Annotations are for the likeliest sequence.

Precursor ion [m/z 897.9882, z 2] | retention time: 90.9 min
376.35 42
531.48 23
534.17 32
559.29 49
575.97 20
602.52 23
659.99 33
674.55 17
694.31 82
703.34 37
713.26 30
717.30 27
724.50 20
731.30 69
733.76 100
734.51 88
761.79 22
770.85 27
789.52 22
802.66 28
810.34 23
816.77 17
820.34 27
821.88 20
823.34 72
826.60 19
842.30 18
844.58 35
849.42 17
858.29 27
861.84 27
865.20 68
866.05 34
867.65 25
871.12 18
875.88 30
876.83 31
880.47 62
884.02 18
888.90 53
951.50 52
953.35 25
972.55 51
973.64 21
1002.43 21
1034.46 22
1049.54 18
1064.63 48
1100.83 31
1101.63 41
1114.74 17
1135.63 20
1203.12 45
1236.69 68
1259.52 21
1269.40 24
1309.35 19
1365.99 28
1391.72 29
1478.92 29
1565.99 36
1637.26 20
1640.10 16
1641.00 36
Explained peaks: y1 at 376.35; y3 at 534.17; y4 at 694.31; y5 at 823.34; y6 at 951.50; y7 at 1064.63; y8 at 1135.63; y9 at 1236.69; y11 at 1478.92; b3 at 559.29; b5 at 731.30; b6 at 844.58; b7 at 972.55; b8 at 1101.63; y10-H2O++ at 674.55; b5-H2O at 713.26; b6-H2O at 826.60; a3 at 531.48; a11 at 1391.72; parent-H2O++ at 888.90; b7 iso1 at 973.64
Sequence: [TMT6plex]-SLETALQEC[Carbamidomethyl]SAK[TMT6plex]
How sure: 99%
Chemical formula: C70[13C]8H133N17[15N]2O26S | Mass error: +1.1 ppm | Matched intensity: 41% | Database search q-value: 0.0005 | From protein: HECT E3 ubiquitin ligase (PAPYR_11101, A0ABQ8U8Q8) | Residues the ladder does not order: L2-E3, S10-A11

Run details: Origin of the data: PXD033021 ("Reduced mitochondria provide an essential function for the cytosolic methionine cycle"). Organism of origin: Paratrimastix pyriformis. Experimental condition: material: cells; tmt channels: differential centrifugation subcellular fractions (LOPIT). The digestion used trypsin. Fragment spectra were generated by CID and measured on Orbitrap Fusion. Fragment tolerance: 0.5 m/z.